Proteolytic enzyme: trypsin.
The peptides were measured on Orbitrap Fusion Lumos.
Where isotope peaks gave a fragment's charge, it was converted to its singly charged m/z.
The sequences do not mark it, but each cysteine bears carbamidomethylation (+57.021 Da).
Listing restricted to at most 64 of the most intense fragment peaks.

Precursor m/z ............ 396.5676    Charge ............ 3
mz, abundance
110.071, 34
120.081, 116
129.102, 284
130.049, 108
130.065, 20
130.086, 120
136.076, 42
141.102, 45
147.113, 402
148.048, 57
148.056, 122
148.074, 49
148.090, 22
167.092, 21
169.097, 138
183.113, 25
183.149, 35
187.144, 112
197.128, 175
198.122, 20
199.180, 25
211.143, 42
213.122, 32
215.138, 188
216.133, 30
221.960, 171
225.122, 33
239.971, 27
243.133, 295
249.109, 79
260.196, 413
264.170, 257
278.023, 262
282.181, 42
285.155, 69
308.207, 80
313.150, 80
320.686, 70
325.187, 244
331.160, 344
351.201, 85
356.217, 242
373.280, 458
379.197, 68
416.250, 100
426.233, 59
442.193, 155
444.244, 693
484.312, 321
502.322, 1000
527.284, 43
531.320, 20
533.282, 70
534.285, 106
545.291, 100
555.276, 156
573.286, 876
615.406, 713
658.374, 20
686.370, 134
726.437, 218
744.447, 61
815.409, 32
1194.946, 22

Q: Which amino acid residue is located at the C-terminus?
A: It is lysine (K).

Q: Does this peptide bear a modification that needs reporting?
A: No, there is none to report.

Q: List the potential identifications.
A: KSDLEIELLK (99%)

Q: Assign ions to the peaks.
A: {"147.113": "y1", "260.196": "y2", "373.280": "y3", "187.144": "y3^2+", "502.322": "y4", "615.406": "y5", "308.207": "y5^2+", "744.447": "y6", "216.133": "b2", "331.160": "b3", "444.244": "b4", "573.286": "b5", "686.370": "b6", "815.409": "b7", "129.102": "y1-H2O", "130.086": "y1-NH3", "484.312": "y4-H2O", "726.437": "y6-H2O", "198.122": "b2-H2O", "313.150": "b3-H2O", "426.233": "b4-H2O", "555.276": "b5-H2O", "416.250": "a4", "545.291": "a5", "658.374": "a6", "215.138": "internal LE-CO", "225.122": "internal LE-H2O", "243.133": "internal LE", "356.217": "internal LEI"}

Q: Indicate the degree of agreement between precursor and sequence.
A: The m/z should be 396.5676 in theory, so the error is +0.1 ppm.